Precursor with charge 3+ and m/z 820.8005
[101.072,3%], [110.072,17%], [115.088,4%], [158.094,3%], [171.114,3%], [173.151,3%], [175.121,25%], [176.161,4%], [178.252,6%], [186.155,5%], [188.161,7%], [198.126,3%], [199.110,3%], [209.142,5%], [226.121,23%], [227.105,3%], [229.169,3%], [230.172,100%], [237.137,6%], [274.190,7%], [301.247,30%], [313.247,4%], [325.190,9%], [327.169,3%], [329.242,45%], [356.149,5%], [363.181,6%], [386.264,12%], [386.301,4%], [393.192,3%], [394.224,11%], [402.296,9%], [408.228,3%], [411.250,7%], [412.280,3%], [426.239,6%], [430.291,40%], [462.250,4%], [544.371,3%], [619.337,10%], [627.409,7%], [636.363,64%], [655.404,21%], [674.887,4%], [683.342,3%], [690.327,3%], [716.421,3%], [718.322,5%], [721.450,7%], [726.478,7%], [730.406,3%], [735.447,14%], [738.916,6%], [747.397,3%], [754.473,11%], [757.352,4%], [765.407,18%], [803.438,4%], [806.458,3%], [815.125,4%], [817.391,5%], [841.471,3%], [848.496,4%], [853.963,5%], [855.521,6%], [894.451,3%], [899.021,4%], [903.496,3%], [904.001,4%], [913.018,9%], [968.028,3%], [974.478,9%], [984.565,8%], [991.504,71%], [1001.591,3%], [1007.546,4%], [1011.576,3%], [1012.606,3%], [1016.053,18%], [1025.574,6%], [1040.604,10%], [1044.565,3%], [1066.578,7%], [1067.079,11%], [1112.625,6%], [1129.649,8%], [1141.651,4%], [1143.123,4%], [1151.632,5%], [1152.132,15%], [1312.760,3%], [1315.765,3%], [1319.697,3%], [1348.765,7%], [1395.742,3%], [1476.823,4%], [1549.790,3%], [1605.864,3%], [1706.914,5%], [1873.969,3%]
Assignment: [TMT6plex]-VTPQVTEQK[TMT6plex]PEEPQHVR
ID confidence: very high
Alternative assignments: nothing close
Intensity explained: 82% | Bonds covered: 14 of 16 | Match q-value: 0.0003 | Neutral mass: 2459.380 Da | Order not shown by the fragments: P3-Q4, P13-Q14
Labelled peaks: y1 at 175.121, y2 at 274.190, y3 at 411.250, y5 at 636.363, y6 at 765.407, y7 at 894.451, y8 at 991.504, y9 at 1348.765, y9^2+ at 674.887, y10 at 1476.823, y10^2+ at 738.916, y11 at 1605.864, y11^2+ at 803.438, y12 at 1706.914, y12^2+ at 853.963, y13^2+ at 903.496, y15^2+ at 1016.053, y16^2+ at 1066.578, b1 at 329.242, b2 at 430.291, b4 at 655.404, b5 at 754.473, b6 at 855.521, b7 at 984.565, b8 at 1112.625, b9^2+ at 735.447, b11^2+ at 848.496, b12^2+ at 913.018, b14^2+ at 1025.574, y1-17 at 158.094, y3-17 at 394.224, y5-17 at 619.337, y6-18 at 747.397, y8-17 at 974.478, y10-17^2+ at 730.406, y15-17^2+ at 1007.546, b2-18 at 412.280, a1 at 301.247, a2 at 402.296, a4 at 627.409, a5 at 726.478, prec-17^3+ at 815.125, internal TP-28 at 171.114, internal PQ-28 at 198.126, internal TP at 199.110, internal HV-28 at 209.142, internal PQ at 226.121, internal PE at 227.105, internal HV at 237.137, internal PQV at 325.190, internal TPQ at 327.169, internal PEE at 356.149, internal PQH at 363.181, internal TPQV at 426.239, internal PQHV at 462.250, internal PQVTEQ at 683.342, internal TEQK[TMT6plex] at 716.421, internal PEEPQH at 718.322, Imm-Q at 101.072, Imm-H at 110.072, cleaved tag at 230.172, y13^2+ isotope at 904.001, y16^2+ isotope at 1067.079

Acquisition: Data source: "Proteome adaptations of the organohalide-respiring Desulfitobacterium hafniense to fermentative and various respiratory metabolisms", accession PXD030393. The specimen is from Desulfitobacterium hafniense DCB-2. Recorded for this sample: strain: DCB-2; material: cells; extract: OFF-Gel peptide fraction; fraction: 05. Enzyme used for proteolysis: trypsin. The peptide ions were fragmented by HCD; the mass spectrometer was Orbitrap Fusion Lumos.